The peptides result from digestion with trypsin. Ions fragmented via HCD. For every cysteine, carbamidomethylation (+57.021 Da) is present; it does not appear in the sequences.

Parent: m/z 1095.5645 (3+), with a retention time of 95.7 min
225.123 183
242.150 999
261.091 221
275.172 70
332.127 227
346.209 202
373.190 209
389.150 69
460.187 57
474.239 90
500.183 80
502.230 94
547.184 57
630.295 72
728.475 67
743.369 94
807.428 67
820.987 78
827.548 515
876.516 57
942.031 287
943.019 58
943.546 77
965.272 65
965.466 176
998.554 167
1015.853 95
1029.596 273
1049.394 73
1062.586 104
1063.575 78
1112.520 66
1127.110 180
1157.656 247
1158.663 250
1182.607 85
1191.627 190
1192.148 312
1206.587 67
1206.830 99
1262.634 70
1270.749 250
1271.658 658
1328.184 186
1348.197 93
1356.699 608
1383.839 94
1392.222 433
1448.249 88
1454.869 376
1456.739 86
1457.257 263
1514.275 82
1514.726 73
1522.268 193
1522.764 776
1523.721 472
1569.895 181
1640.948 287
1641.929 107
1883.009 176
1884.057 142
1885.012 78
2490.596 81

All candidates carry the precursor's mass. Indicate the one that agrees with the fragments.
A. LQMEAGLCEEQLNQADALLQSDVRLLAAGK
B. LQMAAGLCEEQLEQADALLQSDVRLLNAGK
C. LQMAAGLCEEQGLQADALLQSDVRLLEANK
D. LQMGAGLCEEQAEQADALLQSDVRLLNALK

It's A: LQMEAGLCEEQLNQADALLQSDVRLLAAGK.

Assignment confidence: very strong, 99%
What each peak is: 225.123 [b2-17], 242.150 [b2], 261.091 [internal ME], 275.172 [y3], 332.127 [internal MEA], 346.209 [y4], 373.190 [b3], 389.150 [internal QME], 460.187 [internal QMEA], 474.239 [a4], 502.230 [b4], 547.184 [internal CEEQ], 630.295 [b6], 728.475 [y7], 743.369 [b7], 827.548 [y8], 942.031 [y18^2], 998.554 [y19^2], 1029.596 [y10], 1062.586 [y20^2], 1127.110 [y21^2], 1157.656 [y11], 1158.663 [y11 13C], 1182.607 [y22-18^2], 1191.627 [y22^2], 1262.634 [y23-18^2], 1270.749 [y12], 1271.658 [y23^2], 1328.184 [y24^2], 1348.197 [y25-17^2], 1356.699 [y25^2], 1383.839 [y13], 1392.222 [y26^2], 1448.249 [y27-17^2], 1454.869 [y14], 1456.739 [y27^2], 1522.268 [y28^2], 1569.895 [y15], 1640.948 [y16], 1883.009 [y18]